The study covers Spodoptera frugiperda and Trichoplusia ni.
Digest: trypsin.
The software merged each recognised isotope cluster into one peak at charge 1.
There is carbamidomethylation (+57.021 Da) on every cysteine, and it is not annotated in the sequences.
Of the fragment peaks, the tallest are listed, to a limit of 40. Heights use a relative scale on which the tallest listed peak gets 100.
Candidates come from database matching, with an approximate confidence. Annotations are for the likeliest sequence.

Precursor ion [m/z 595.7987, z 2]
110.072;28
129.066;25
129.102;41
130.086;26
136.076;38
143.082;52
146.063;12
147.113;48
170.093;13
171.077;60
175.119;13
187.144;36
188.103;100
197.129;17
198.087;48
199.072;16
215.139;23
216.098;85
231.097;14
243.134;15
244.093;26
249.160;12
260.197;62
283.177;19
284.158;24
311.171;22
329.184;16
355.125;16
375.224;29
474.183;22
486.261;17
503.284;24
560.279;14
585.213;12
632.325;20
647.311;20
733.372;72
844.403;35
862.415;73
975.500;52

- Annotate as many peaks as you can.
  a(2) = 188.103, b(2) = 216.098, y(7) = 862.415, y(6) = 733.372, y(2) = 260.197, y(8) = 975.500, y(1) = 147.113, b(2)-18 = 198.087, y(1)-18 = 129.102, internal TL-28 = 187.144, y(7)-18 = 844.403, y(3) = 375.224, y(1)-17 = 130.086, internal QD = 244.093, y(4) = 503.284, internal TL = 215.139, internal TEQD = 474.183, b(3)-18 = 311.171, y(5) = 632.325, internal TL-18 = 197.129, y(4)-17 = 486.261, b(3) = 329.184, b(2)-17 = 199.072, internal LE = 243.134, internal ET = 231.097

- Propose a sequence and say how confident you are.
  #1 NTLETEQDLK (confidence 99%)

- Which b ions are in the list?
  b2 and b3.

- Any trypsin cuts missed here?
  No missed sites.

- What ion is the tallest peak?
  The ion at m/z 188.103 is a(2), corresponding to the first 2 residues (NT), charge 1+, minus CO.

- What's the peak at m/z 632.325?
  m/z 632.325 is due to y(5), that is, the last 5 residues (EQDLK), charge 1+.